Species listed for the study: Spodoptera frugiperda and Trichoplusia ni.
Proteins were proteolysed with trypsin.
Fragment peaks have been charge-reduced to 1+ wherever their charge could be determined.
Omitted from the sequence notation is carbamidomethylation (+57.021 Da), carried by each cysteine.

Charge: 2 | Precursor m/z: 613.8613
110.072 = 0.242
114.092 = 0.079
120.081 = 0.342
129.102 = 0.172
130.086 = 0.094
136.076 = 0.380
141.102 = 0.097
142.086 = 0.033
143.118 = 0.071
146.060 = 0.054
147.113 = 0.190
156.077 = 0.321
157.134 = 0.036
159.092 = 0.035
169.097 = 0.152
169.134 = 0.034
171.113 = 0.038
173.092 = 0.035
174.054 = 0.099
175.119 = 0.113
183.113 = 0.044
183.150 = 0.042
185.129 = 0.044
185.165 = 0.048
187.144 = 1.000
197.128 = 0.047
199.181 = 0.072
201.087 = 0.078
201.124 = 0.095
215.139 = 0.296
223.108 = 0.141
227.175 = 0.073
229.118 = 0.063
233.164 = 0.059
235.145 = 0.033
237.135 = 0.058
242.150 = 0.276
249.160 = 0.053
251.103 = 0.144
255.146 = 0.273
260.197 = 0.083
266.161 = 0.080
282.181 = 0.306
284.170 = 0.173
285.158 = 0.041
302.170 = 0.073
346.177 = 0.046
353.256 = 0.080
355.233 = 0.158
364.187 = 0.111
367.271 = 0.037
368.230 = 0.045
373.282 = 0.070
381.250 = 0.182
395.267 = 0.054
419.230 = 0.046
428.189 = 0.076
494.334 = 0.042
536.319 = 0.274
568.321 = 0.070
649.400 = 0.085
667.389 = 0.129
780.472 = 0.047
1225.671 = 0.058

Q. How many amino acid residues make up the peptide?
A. Number of residues: 11.

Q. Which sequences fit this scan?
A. {"TLSYILPAIVH": "high, 99%"}

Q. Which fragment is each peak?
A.
ion	m/z
y1	156.077
y2	255.146
y3	368.230
y5	536.319
y6	649.400
b2	215.139
b3	302.170
y2-H2O	237.135
b2-H2O	197.128
a2	187.144
internal LPA	282.181
internal LSY-H2O	346.177
internal LSY	364.187
internal PAIV	381.250
internal ILPA	395.267
imm H	110.072
imm Y	136.076

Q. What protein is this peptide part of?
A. RNA helicase (LOC118273073, A0A9R0D9X5, Spodoptera frugiperda), residues 159 to 169 (other genes whose proteins hold it: 1).

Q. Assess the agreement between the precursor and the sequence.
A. Calculated m/z 613.8608 implies an error of +0.8 ppm.

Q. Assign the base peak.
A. The peak at m/z 187.144 is assigned to a2, which represents the first 2 residues (TL), charge 1+, minus CO.

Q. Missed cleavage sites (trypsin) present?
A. The peptide contains none.